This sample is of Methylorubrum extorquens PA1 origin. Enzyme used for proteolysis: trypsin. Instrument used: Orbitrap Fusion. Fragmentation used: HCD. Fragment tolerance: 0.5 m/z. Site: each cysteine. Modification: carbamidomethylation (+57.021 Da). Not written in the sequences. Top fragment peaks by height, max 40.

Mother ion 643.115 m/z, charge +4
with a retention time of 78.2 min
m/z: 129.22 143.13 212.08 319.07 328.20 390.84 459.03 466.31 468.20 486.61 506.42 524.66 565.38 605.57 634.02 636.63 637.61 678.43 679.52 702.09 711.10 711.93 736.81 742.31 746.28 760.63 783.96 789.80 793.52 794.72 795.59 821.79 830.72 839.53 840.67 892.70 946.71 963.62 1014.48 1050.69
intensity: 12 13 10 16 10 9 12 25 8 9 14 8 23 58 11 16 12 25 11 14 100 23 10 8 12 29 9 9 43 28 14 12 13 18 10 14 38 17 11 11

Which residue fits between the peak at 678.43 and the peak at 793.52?
It works out to 115.09, which fits aspartate (D) (residue mass 115.03).

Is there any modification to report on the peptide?
Negative.

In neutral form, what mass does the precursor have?
2568.431 Da, where the mass equals 4 times (m/z − 1.00728).

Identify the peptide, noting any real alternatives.
GKLDGTAIRVPTPNVSAVDLVFTAK
Estimated confidence: 0.99

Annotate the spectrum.
129.22 -> y1-18, 466.31 -> y4, 506.42 -> b10(2+), 565.38 -> y5, 605.57 -> b12(2+), 678.43 -> y6, 679.52 -> y6 13C, 702.09 -> b14-18(2+) or b21(3+), 711.10 -> b14(2+), 760.63 -> b15(2+), 793.52 -> y7, 830.72 -> b17-18(2+), 839.53 -> b17(2+), 946.71 -> b19(2+), 963.62 -> y9, 1050.69 -> y10

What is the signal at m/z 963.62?
The signal at m/z 963.62 corresponds to y9, namely the last 9 residues (AVDLVFTAK), charge 1+.

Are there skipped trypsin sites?
Missed cleavages: 2; C-terminal to K2 and R9.

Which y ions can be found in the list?
y4, y5, y6, y7, y9 and y10.